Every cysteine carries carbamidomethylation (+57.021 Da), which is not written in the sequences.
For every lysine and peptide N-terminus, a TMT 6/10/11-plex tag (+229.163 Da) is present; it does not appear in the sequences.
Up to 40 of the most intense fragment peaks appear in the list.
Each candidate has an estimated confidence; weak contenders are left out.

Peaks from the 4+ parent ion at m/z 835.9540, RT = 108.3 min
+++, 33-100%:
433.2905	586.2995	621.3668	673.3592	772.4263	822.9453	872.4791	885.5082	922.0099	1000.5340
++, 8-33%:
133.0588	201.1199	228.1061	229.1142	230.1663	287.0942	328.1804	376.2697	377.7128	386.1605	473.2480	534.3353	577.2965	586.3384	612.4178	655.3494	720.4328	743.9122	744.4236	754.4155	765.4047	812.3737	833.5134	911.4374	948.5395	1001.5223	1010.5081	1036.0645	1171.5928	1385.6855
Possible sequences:
- DQLSVLDNGVDIVVGTPGRLDDLVSTGK [99%]
Modifications: only the fixed ones | Calculated monoisotopic mass: 3339.8291 Da | Precursor mass error: -12.6 ppm | Explained intensity: 77% | Bonds covered: 19 of 27 | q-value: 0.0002 | Protein: ATP-dependent RNA helicase DDX1 (Ddx1, Q91VR5) | Residues: 331-358 | Measured neutral mass: 3339.787 Da | Residues the ladder does not order: D1-Q2, L3-S4, N8-G9, G15-T16, P17-D21
Peak annotations: [(376.2697, "y1"), (433.2905, "y2"), (534.3353, "y3"), (621.3668, "y4"), (720.4328, "y5"), (833.5134, "y6"), (948.5395, "y7"), (743.9122, "y12^2"), (822.9453, "y14^2"), (872.4791, "y15^2"), (922.0099, "y16^2"), (1036.0645, "y18^2"), (473.2480, "b2"), (673.3592, "b4"), (772.4263, "b5"), (885.5082, "b6"), (1000.5340, "b7"), (1171.5928, "b9"), (1385.6855, "b11"), (655.3494, "b4-H2O"), (754.4155, "b5-H2O"), (201.1199, "int(LS)"), (229.1142, "int(LD)"), (287.0942, "int(DNG)"), (328.1804, "int(VLD)"), (386.1605, "int(DNGV)"), (230.1663, "tag ion")]

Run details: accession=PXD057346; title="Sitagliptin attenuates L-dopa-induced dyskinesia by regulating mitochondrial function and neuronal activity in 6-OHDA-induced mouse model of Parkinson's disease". The analysed material came from Mus musculus. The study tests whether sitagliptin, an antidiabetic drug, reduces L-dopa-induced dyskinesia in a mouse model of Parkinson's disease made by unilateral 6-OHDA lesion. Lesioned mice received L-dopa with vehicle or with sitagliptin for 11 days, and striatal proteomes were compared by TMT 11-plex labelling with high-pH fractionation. Sample details: run type: fraction series; material: striatum; mixed conditions: vehicle + L-dopa and sitagliptin + L-dopa; fraction: fraction 03. Digestion enzyme: trypsin. How were the spectra acquired? On Orbitrap Exploris 240, using HCD.